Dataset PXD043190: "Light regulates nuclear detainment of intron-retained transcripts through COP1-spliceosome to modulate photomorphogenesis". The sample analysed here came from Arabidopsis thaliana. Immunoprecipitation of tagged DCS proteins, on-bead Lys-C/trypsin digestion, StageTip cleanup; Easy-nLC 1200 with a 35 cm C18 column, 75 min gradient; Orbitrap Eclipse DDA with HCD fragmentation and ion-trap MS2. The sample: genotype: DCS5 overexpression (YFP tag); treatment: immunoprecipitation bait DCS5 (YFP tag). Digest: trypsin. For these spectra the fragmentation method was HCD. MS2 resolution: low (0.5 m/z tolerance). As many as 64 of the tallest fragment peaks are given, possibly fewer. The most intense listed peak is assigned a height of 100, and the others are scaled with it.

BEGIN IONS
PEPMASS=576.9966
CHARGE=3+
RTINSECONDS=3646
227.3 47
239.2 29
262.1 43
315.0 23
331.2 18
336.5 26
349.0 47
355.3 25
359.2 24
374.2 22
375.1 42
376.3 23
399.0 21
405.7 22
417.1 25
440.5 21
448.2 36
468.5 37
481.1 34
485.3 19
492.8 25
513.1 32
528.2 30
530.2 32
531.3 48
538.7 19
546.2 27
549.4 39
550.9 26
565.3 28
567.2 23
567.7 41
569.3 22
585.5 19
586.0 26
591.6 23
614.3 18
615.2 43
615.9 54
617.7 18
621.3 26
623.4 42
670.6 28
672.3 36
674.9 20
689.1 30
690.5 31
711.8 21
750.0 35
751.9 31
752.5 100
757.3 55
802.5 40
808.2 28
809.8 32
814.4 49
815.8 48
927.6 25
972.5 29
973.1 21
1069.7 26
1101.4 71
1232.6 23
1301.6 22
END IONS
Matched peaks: 227.3 b2, 262.1 y2, 315.0 b6^2, 331.2 y3-18, 349.0 y3, 448.2 y4, 615.2 y11^2, 689.1 y6, 751.9 y14^2, 757.3 b7, 802.5 y7, 808.2 y15^2, 814.4 b8, 927.6 b9, 972.5 y9, 1101.4 y10
Best match: LLSGEKEGLLQLVSDK 99%
Theoretical neutral mass: 1727.9669 Da
Error: +0.6 ppm
Bond coverage: 11 of 15
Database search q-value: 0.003
Precursor neutral mass: 1727.968 Da
Order not fixed by the main ion series: S3-E5, Q11-L12, D15-K16